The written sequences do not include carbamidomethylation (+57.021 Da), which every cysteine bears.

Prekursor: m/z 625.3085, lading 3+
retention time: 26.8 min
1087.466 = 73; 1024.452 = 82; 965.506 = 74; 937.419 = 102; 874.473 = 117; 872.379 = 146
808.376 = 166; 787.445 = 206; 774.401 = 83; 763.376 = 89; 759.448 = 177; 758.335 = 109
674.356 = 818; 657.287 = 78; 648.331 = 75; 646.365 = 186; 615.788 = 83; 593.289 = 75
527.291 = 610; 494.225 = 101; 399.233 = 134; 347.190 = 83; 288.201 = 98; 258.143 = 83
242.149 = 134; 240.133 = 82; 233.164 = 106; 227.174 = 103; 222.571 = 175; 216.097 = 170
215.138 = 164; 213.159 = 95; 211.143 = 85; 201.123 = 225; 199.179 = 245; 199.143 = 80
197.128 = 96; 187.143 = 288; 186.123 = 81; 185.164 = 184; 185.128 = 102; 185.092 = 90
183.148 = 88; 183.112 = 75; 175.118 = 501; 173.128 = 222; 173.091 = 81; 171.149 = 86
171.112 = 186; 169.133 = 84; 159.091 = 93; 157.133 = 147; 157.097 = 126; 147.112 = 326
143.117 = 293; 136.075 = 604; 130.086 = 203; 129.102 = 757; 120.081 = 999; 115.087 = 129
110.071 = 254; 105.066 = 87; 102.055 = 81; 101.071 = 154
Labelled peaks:
  147.112 y1 +K
  347.190 y3 +AE
  494.225 y4 +M(+15.99)
  657.287 y5 +Y
  758.335 y6 +T
  872.379 y7 +N
  1087.466 y9 +SQ
  399.233 b3 +RIE
  527.291 b4 +Q
  674.356 b5 +F
  787.445 b6 +L
  874.473 b7 +S
  129.102 y1-H2O
  130.086 y1-NH3
  258.143 y2-H2O
  593.289 y5-CH4SO
  808.376 y7-CH4SO
  646.365 a5
  759.448 a6
  101.071 imm(Q)
  102.055 imm(E)
  120.081 imm(F)
  136.075 imm(Y)
Best candidate: RIEQFLSQNTYM(+15.99)AEK
Conf.: secure, 99%
Other candidates: nothing close
Modified residues: oxidation on M12; Elemental formula: C81H128N22O27S; Theoretical neutral mass: 1872.9040 Da; Bonds covered: 11 of 14; Residues whose order the peaks leave open: R1-E3, A13-E14

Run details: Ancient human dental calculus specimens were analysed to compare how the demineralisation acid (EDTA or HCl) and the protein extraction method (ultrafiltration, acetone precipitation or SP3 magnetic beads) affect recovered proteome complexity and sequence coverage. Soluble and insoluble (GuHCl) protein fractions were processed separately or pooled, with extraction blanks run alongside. Sample details: organism: Homo sapiens; material: ancient dental calculus; protein fraction: insoluble (GuHCl). Protease for the digest: trypsin.